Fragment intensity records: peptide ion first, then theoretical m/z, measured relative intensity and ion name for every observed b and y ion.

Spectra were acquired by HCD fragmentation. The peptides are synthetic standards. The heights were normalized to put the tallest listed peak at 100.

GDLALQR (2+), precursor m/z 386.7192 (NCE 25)
173.056; 9 "b2"
175.119; 12 "y1"
286.140; 21 "b3"
300.695; 13 "y5++"
303.178; 16 "y2"
357.177; 8 "b4"
416.262; 82 "y3"
470.261; 3 "b5"
487.299; 100 "y4"
600.383; 29 "y5"

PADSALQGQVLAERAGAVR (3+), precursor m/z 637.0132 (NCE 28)
169.097; 32 "b2"
175.119; 5 "y1"
284.124; 36 "b3"
315.196; 2 "y6++"
371.156; 14 "b4"
379.717; 1 "y7++"
402.246; 1 "y4"
415.236; 5 "y8++"
442.193; 20 "b5"
471.778; 4 "y9++"
473.283; 1 "y5"
521.312; 4 "y10++"
555.277; 12 "b6"
585.341; 5 "y11++"
613.852; 69 "y12++"
629.384; 1 "y6"
677.881; 77 "y13++"
683.336; 8 "b7"
734.423; 75 "y14++"
769.942; 36 "y15++"
813.458; 45 "y16++"
867.960; 1 "b18++"
870.971; 100 "y17++"
906.490; 55 "y18++"
967.484; 1 "b10"

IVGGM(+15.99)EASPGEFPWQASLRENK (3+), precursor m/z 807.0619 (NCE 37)
147.113; 14 "y1"
213.160; 14 "b2"
261.156; 7 "y2"
546.299; 14 "y4"
566.299; 6 "y9++"
614.825; 15 "y10++"
659.383; 5 "y5"
688.359; 11 "y11++"
746.416; 32 "y6"
761.350; 6 "b8"
817.453; 62 "y7"
829.918; 15 "y14++"
873.434; 5 "y15++"
915.424; 5 "b10"
945.511; 57 "y8"
1131.591; 40 "y9"
1228.643; 100 "y10"
1375.712; 20 "y11"
1561.776; 6 "y13"
1658.828; 18 "y14"
1745.861; 5 "y15"

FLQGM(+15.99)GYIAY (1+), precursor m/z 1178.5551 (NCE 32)
261.160; 61 "b2"
389.218; 77 "b3"
446.240; 57 "b4"
586.287; 26 "y5"
593.275; 67 "b5"
650.297; 62 "b6"
813.360; 100 "b7"
926.444; 21 "b8"

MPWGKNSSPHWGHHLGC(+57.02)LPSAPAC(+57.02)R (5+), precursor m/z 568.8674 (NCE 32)
175.119; 12 "y1"
252.123; 75 "y4++"
287.642; 3 "y5++"
335.150; 10 "y2"
379.684; 4 "y7++"
406.187; 30 "y3"
415.180; 4 "b3"
493.232; 3 "b9++"
503.239; 100 "y4"
547.249; 7 "b14+++"
561.761; 5 "b10++"
574.277; 16 "y5"
584.944; 4 "b15+++"
603.951; 5 "b16+++"
619.291; 4 "y16+++"
651.642; 6 "y17+++"
657.295; 42 "b17+++"
661.309; 14 "y6"
694.989; 11 "b18+++"
751.841; 7 "b13++"
758.361; 13 "y7"
820.370; 8 "b14++"
876.912; 5 "b15++"
985.438; 7 "b17++"
985.456; 7 "b9"
1041.980; 6 "b18++"

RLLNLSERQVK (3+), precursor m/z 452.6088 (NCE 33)
147.113; 31 "y1"
246.181; 4 "y2"
265.674; 3 "y4++"
270.192; 21 "b2"
373.711; 7 "y6++"
383.277; 31 "b3"
430.253; 4 "y7++"
491.793; 61 "b8++"
497.319; 100 "b4"
530.341; 7 "y4"
555.823; 52 "b9++"
605.357; 21 "b10++"
610.404; 17 "b5"
659.383; 14 "y5"
697.436; 2 "b6"
746.416; 47 "y6"
826.478; 7 "b7"
859.500; 5 "y7"
973.543; 4 "y8"

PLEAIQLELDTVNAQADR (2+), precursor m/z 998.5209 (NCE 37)
175.119; 42 "y1"
211.144; 66 "b2"
290.146; 4 "y2"
340.187; 77 "b3"
361.183; 7 "y3"
411.224; 100 "b4"
489.242; 6 "y4"
524.308; 11 "b5"
560.279; 9 "y5"
652.366; 9 "b6"
674.322; 13 "y6"
765.451; 3 "b7"
773.390; 7 "y7"
874.438; 54 "y8"
989.465; 21 "y9"
1102.549; 24 "y10"
1231.591; 31 "y11"
1344.675; 26 "y12"
1472.734; 22 "y13"
1585.818; 9 "y14"
1656.855; 6 "y15"
1785.898; 3 "y16"

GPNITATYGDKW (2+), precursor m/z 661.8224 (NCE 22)
155.081; 6 "b2"
205.097; 14 "y1"
269.124; 19 "b3"
333.192; 8 "y2"
382.208; 37 "b4"
448.219; 5 "y3"
483.256; 18 "b5"
505.241; 16 "y4"
554.293; 12 "b6"
559.777; 1 "b11++"
584.785; 2 "y10++"
633.312; 8 "y11++"
655.341; 8 "b7"
668.304; 19 "y5"
769.352; 24 "y6"
818.404; 6 "b8"
840.389; 35 "y7"
875.426; 2 "b9"
941.436; 100 "y8"
990.453; 8 "b10"
1054.520; 16 "y9"
1118.548; 12 "b11"
1168.563; 13 "y10"

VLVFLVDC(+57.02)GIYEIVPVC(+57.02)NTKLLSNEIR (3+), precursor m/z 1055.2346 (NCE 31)
175.119; 8 "y1"
213.160; 84 "b2"
288.203; 10 "y2"
312.228; 53 "b3"
417.246; 2 "y3"
459.297; 39 "b4"
531.289; 4 "y4"
572.381; 34 "b5"
594.341; 1 "y10++"
618.321; 16 "y5"
671.449; 10 "b6"
674.356; 10 "y11++"
723.890; 3 "y12++"
731.405; 11 "y6"
772.417; 90 "y13++"
786.476; 3 "b7"
821.951; 23 "y14++"
844.489; 13 "y7"
878.493; 8 "y15++"
943.014; 9 "y16++"
946.507; 2 "b8"
972.584; 6 "y8"
1003.528; 4 "b9"
1024.546; 22 "y17++"
1073.631; 4 "y9"
1081.088; 4 "y18++"
1109.599; 10 "y19++"
1116.612; 3 "b10"
1187.674; 6 "y10"
1189.614; 12 "y20++"
1247.127; 26 "y21++"
1296.662; 19 "y22++"
1347.705; 10 "y11"
1353.204; 9 "y23++"
1408.718; 2 "b12"
1426.738; 8 "y24++"
1446.773; 4 "y12"
1476.272; 3 "y25++"
1543.826; 100 "y13"
1642.895; 18 "y14"
1755.979; 4 "y15"
1885.021; 1 "y16"

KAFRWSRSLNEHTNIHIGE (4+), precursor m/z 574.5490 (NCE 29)
148.060; 100 "y1"
200.139; 6 "b2"
205.082; 16 "y2"
318.166; 4 "y3"
416.232; 16 "b10+++"
455.225; 6 "y4"
504.932; 11 "b12+++"
538.615; 9 "b13+++"
576.629; 20 "b14+++"
614.324; 15 "b15+++"
660.010; 30 "b16+++"
682.352; 19 "y6"
688.365; 26 "b11++"
756.895; 11 "b12++"
760.384; 8 "y13++"
783.400; 7 "y7"
864.440; 8 "b14++"
920.982; 18 "b15++"

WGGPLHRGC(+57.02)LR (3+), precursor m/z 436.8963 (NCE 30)
175.119; 13 "y1"
244.108; 1 "b2"
331.182; 3 "y5++"
399.711; 4 "y6++"
431.228; 100 "b8++"
456.253; 1 "y7++"
504.780; 11 "y8++"
533.290; 20 "y9++"
561.801; 90 "y10++"

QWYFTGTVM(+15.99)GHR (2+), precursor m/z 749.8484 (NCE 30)
175.119; 31 "y1"
315.145; 50 "b2"
369.199; 9 "y3"
387.190; 7 "y7++"
437.714; 10 "y8++"
478.208; 35 "b3"
511.248; 10 "y9++"
516.235; 20 "y4"
615.303; 18 "y5"
716.351; 19 "y6"
773.372; 88 "y7"
874.420; 100 "y8"
1021.488; 90 "y9"
1184.552; 95 "y10"